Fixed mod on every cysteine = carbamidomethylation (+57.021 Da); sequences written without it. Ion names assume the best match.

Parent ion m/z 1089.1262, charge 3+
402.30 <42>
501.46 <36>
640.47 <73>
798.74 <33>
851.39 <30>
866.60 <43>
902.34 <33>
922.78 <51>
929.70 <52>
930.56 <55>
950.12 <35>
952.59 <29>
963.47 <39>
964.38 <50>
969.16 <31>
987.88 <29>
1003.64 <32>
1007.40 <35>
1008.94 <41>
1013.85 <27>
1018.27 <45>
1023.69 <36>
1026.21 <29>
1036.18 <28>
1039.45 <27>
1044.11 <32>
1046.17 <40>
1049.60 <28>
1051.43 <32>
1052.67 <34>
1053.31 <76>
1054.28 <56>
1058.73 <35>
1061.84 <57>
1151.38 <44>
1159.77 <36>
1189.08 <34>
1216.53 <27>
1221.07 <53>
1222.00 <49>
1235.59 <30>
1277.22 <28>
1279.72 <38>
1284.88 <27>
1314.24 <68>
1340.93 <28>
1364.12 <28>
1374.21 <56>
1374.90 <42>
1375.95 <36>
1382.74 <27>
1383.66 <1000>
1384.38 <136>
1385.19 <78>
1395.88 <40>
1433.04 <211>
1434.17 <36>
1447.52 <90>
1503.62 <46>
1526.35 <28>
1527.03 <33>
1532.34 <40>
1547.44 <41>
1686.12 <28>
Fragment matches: none made
Candidate sequences: no confident match
Precursor neutral mass: 3264.357 Da

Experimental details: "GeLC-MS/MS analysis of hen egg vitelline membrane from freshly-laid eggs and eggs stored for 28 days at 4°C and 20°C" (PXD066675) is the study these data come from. Material from Gallus gallus was analysed. The enzyme used for digestion was trypsin. The data come from LTQ Orbitrap Velos. Fragments were measured at unit resolution, so match them within 0.5 m/z.